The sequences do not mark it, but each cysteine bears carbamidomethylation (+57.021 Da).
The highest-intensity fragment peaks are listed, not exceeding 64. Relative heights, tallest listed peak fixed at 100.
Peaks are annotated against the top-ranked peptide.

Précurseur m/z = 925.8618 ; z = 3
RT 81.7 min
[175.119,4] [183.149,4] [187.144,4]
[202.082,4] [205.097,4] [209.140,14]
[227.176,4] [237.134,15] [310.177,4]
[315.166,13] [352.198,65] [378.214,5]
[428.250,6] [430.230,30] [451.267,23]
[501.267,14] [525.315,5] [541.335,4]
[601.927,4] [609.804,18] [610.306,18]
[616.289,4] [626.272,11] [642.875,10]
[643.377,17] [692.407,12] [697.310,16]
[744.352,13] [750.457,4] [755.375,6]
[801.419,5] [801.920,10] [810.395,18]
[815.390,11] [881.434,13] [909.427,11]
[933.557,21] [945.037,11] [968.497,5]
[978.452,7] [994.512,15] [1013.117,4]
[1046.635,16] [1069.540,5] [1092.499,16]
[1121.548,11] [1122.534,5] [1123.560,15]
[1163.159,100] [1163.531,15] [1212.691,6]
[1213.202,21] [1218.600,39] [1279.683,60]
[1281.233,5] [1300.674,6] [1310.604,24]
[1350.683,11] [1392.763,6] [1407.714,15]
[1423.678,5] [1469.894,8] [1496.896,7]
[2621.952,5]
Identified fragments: 205.10 [y1], 755.38 [y7], 968.50 [y9], 1069.54 [y10], 1279.68 [y12], 1392.76 [y13], 1163.16 [y22 2+], 1212.69 [y23 2+], 1281.23 [y24 2+], 352.20 [b3], 451.27 [b4], 642.88 [b12 2+], 692.41 [b13 2+], 1496.90 [b14], 187.14 [a2], 525.32 [PITGR internal]
Match: TIHVPAGRPIELVIPITGRPPPTASW (confidence 90%)
Modifications: none; Elemental formula: C129H207N35O33; Theoretical neutral mass: 2774.5596 Da; Precursor mass error: +1.4 ppm; Source protein: Titin (Ttn, A2ASS6); Order not shown by the fragments: T1-I2, P5-L12, P15-I16, G18-R19, P20-S25

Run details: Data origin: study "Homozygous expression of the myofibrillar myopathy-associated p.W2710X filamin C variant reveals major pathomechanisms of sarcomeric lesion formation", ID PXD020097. Species: Mus musculus. Laser microdissection of type I and II soleus fiber sarcoplasm; formic acid lysis, reduction/alkylation, tryptic digestion; ~200 ng peptides on UltiMate 3000 nano LC coupled to Q Exactive, label-free DDA; Mascot search, spectral counting. Recorded for this sample: material: soleus muscle fiber sarcoplasm, laser-microdissected; extract: tryptic digest. Peptides were produced with trypsin as the protease. For these measurements the instrument was Q Exactive.